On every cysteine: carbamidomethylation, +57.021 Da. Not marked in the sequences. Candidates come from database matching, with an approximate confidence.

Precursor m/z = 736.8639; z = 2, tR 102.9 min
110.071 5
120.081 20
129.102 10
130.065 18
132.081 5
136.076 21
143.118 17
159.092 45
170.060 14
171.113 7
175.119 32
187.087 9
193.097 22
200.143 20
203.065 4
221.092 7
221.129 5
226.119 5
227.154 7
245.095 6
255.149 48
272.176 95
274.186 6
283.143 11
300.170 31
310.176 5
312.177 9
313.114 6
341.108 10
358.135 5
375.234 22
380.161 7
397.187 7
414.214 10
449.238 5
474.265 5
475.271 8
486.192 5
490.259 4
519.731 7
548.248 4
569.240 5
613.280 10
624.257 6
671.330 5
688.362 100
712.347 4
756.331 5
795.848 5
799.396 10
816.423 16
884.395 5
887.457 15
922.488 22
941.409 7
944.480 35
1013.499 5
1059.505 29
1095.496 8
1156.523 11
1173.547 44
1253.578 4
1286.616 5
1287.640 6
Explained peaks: 175.119 [y1], 274.186 [y2], 375.234 [y3], 490.259 [y4], 688.362 [y6], 816.423 [y7], 887.457 [y8], 944.480 [y9], 1059.505 [y10], 1173.547 [y11], 300.170 [b2], 414.214 [b3], 671.330 [y6-NH3], 799.396 [y7-NH3], 1156.523 [y11-NH3], 397.187 [b3-NH3], 569.240 [b5-NH3], 272.176 [a2], 226.119 [QP internal], 358.135 [NN(deam)GA internal], 159.092 [immonium W]
Putative IDs:
1) WLNN(deam)GAQPTDTVR: high, 99%
Modifications: deamidation on N4; Calculated monoisotopic mass: 1471.7056 Da; Matched intensity: 56%; Bond coverage: 10 of 12; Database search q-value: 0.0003; Precursor neutral mass: 1471.713 Da; Stretches of unproven order: W1-L2, P8-T9

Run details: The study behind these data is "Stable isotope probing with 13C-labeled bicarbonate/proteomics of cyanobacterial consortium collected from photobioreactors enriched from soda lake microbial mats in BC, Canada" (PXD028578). Conditions of this sample: organism: cyanobacterial consortium (Candidatus Phormidium alkaliphilum with heterotrophic bacteria); material: cell pellet; treatment: 13C-bicarbonate (2% 13C); setting: stirred photobioreactor, 16:8 h light:dark. The sample was digested using trypsin. How were the spectra acquired? On Q Exactive, using HCD.